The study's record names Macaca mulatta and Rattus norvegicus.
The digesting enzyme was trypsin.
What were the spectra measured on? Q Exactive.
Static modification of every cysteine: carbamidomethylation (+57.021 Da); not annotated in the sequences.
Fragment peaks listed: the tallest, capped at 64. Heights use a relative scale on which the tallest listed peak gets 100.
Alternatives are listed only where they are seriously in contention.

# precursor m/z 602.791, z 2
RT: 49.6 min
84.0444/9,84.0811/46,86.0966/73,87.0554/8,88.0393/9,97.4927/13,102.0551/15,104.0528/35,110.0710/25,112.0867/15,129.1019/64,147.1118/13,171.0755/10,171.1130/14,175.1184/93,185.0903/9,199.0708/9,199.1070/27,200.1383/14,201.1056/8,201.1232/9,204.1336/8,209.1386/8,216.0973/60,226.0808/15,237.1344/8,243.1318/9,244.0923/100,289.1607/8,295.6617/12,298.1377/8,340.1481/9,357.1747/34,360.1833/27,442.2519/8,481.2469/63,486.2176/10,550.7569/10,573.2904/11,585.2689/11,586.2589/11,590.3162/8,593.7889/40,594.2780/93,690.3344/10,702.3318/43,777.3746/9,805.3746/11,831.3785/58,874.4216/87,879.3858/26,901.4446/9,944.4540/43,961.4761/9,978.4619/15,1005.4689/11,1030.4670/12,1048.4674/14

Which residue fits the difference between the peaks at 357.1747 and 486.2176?
The distance between the peaks is 129.0429, which fits the residue mass of glutamate (E), 129.0426.

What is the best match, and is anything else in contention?
NELEEMQRR [probable, 95%]

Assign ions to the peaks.
84.0444 E-H2O immonium
86.0966 L/I immonium
87.0554 a(1)
102.0551 E immonium
104.0528 M immonium
112.0867 R-NH3 immonium
175.1184 y(1)
216.0973 a(2)
226.0808 b(2)-H2O
243.1318 int. EL
244.0923 b(2)
295.6617 y(4)^2
340.1481 b(3)-NH3
357.1747 b(3)
360.1833 y(5)^2
442.2519 y(3)-NH3
481.2469 y(7)^2
486.2176 b(4)
573.2904 y(4)-NH3
590.3162 y(4)
593.7889 precursor-H2O^2
594.2780 precursor-NH3^2
702.3318 y(5)-NH3
831.3785 y(6)-NH3
944.4540 y(7)-NH3
961.4761 y(7)
1030.4670 b(8)

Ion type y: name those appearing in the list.
y1, y4, y5 and y7.